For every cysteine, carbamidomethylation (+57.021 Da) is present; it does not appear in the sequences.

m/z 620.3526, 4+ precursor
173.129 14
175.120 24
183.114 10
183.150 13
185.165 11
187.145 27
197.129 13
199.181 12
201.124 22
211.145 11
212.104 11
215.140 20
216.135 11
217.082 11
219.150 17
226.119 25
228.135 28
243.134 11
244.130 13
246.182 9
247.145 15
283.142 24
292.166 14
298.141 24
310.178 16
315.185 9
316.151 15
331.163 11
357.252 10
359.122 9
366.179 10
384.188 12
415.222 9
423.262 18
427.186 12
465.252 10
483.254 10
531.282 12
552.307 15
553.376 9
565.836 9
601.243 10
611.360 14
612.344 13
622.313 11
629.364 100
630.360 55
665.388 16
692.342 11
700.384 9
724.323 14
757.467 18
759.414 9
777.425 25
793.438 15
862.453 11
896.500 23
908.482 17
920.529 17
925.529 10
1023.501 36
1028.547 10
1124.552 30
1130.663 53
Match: SKDSLVFVQTDKPIYKPGQTVK (90%)
Formula: C113H184N28O34
Theoretical neutral mass: 2477.3530 Da
Explained intensity: 43%
Bonds covered: 10 of 21
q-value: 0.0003
Precursor neutral mass: 2477.381 Da
Ions assigned:
* 216.135 = b2
* 246.182 = y2
* 283.142 = int PGQ
* 298.141 = int DSL-H2O
* 315.185 = y6(2+)
* 316.151 = int DSL
* 331.163 = b3
* 384.188 = int PGQT
* 415.222 = int DSLV
* 531.282 = b5
* 565.836 = y10(2+)
* 611.360 = y6-H2O
* 612.344 = b6-H2O
* 629.364 = y6
* 630.360 = b6
* 757.467 = y7
* 759.414 = b7-H2O
* 777.425 = b7
* 793.438 = y14-NH3(2+)
* 920.529 = y8
* 925.529 = b16(2+)
* 1130.663 = y10

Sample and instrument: Species in the dataset: Rattus norvegicus and Cavia porcellus. enzyme=trypsin. Acquisition: HCD on Q Exactive.